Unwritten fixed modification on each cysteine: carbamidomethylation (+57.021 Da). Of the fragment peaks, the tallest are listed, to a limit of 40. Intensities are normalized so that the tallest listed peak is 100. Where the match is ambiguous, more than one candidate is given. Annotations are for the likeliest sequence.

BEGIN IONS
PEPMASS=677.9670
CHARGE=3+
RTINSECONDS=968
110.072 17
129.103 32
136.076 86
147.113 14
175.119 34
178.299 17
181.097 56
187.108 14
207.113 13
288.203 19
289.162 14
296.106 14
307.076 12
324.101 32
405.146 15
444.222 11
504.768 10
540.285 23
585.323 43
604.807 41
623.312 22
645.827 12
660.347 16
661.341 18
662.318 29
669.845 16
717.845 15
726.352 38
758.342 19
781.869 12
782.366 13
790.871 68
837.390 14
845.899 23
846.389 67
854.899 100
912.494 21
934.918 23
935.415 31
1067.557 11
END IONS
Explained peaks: 175.119: y1; 623.312: y5; 504.768: y8++; 540.285: y9++; 604.807: y10++; 662.318: y11++; 726.352: y12++; 790.871: y13++; 854.899: y14++; 934.918: y15++; 324.101: b2; 717.845: y12-NH3++; 781.869: y13-H2O++; 782.366: y13-NH3++; 845.899: y14-H2O++; 846.389: y14-NH3++; 296.106: a2; 136.076: imm(Y); 935.415: y15++ 13C
Candidates:
1) YCQEQDEATQRPYTSR | 99%
Mods: only the fixed ones | Chemical formula: C83H126N26O32S | Monoisotopic mass: 2030.8752 Da | Share of listed intensity explained: 63% | Backbone bonds with an ion: 10 of 15 | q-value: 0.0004 | Neutral mass: 2030.879 Da | Order taken from the database: T9-R11, P12-S15

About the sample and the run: Protease: trypsin. Acquisition: HCD on Orbitrap Fusion Lumos.